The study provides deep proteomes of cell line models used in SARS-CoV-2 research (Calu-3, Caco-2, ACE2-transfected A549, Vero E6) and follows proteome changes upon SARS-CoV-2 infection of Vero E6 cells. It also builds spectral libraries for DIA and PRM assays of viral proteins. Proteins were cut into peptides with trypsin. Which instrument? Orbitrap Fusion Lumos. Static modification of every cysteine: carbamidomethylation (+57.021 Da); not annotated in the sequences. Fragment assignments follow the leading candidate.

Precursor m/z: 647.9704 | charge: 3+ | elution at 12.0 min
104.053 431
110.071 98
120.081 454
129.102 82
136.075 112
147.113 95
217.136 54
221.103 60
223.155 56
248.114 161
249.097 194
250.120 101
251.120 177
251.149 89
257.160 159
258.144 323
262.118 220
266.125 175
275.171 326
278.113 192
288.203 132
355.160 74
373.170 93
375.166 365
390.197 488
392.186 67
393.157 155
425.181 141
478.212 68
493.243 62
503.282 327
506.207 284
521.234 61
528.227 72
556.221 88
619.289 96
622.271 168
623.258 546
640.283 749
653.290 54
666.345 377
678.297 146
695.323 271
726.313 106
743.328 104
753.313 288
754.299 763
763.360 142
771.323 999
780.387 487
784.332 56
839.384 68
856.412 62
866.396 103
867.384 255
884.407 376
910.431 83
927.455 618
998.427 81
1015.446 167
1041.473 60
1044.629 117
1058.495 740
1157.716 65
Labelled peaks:
  104.053 immonium M
  110.071 immonium H
  120.081 immonium F
  129.102 y1-H2O
  136.075 immonium Y
  147.113 y1
  248.114 b2-H2O
  249.097 b2-NH3
  250.120 int. YN-CO
  257.160 y2-H2O
  258.144 y2-NH3
  262.118 int. FN
  266.125 b2
  275.171 y2
  278.113 int. YN
  373.170 y3-NH3
  375.166 int. PYN
  390.197 y3
  393.157 int. MFN
  425.181 int. FNY
  503.282 y4
  506.207 int. PYNM
  521.234 y8-NH3++
  556.221 int. MFNY
  619.289 int. PYNMI
  622.271 b5-H2O
  623.258 b5-NH3
  640.283 b5
  666.345 y5
  743.328 a6
  753.313 b6-H2O
  754.299 b6-NH3
  763.360 y6-NH3
  771.323 b6
  780.387 y6
  856.412 a7
  866.396 b7-H2O
  867.384 b7-NH3
  884.407 b7
  910.431 y7-NH3
  927.455 y7
  998.427 b8-NH3
  1015.446 b8
  1041.473 y8-NH3
  1058.495 y8
Matches:
1. QHPYNMIMFNYLDQK (prob. 99%)
Modified residues: none
Elemental formula: C88H128N22O24S2
Theoretical neutral mass: 1940.8913 Da
Mass error: -1.0 ppm
Order taken from the database: Q1-H2, P3-N5